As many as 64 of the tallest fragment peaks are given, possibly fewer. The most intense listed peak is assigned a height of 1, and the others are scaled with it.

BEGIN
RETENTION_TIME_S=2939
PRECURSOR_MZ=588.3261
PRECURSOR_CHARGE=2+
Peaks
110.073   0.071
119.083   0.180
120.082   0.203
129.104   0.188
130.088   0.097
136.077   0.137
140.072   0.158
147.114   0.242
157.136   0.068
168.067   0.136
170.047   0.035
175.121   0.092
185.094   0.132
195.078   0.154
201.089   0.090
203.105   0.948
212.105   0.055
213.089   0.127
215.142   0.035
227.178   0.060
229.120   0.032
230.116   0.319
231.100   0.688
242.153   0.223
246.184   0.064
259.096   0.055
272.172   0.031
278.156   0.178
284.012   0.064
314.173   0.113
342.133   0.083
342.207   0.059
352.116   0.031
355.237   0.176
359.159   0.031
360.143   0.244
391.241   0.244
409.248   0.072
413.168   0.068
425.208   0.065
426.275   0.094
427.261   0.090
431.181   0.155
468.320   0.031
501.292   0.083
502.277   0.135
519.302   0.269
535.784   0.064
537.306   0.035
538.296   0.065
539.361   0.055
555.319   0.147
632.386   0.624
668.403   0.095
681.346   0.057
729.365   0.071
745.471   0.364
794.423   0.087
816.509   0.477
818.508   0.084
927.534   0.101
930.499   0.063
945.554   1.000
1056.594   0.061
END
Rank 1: TQ[+0.9840]EAIIQIMK
Confidence in the match: 0.99
Other candidates: none
Modified residues: deamidation on Q2; Calculated monoisotopic mass: 1174.6268 Da; Precursor error: +9.3 ppm; Share of listed intensity explained: 71%; Bond coverage: 8 of 9; Source protein: Cullin-5 (CUL5, Q93034); Measured neutral mass: 1174.638 Da; Stretches of unproven order: T1-Q2
Interpreted peaks: 147.114 [y1], 278.156 [y2], 391.241 [y3], 519.302 [y4], 632.386 [y5], 745.471 [y6], 816.509 [y7], 945.554 [y8], 231.100 [b2], 360.143 [b3], 431.181 [b4], 129.104 [y1-H2O], 130.088 [y1-NH3], 501.292 [y4-H2O], 502.277 [y4-NH3], 927.534 [y8-H2O], 1056.594 [y9-H2O], 213.089 [b2-H2O], 342.133 [b3-H2O], 413.168 [b4-H2O], 203.105 [a2], 201.089 [int EA], 227.178 [int II], 242.153 [int IQ], 259.096 [int Q[+0.9840]E], 314.173 [int EAI], 355.237 [int IIQ], 426.275 [int AIIQ], 427.261 [int EAII], 468.320 [int IIQI]

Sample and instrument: Sample from Homo sapiens. The protein sample was treated with trypsin for digestion. Frag. method: HCD.